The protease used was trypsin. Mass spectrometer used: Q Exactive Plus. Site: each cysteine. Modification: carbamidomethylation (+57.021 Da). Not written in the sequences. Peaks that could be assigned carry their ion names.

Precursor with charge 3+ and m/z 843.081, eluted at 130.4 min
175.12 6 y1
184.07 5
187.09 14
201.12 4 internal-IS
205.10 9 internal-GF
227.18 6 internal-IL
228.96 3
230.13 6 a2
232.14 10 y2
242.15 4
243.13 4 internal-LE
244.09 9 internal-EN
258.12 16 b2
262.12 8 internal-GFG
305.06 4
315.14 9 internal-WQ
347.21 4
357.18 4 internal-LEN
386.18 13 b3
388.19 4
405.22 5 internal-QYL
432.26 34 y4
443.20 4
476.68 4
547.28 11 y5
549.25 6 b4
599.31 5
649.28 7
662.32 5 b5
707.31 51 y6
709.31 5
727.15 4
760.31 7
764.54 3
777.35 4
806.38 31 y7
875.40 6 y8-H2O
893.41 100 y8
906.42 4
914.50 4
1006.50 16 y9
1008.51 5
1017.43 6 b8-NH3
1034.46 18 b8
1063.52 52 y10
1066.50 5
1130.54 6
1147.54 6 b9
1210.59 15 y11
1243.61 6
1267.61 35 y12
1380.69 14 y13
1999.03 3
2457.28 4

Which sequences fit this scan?
AWQYLENEILGFGISVCDSLGR - 99%

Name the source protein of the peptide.
Acrosin-binding protein (JEQ12_015028, A0A836D5L5), residues 562 to 583; the same sequence is also encoded elsewhere (other genes: 1).

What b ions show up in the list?
b2, b3, b4, b5, b8 and b9.

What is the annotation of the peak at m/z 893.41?
The peak at m/z 893.41 is y8: the last 8 residues (SVCDSLGR), charge 1+.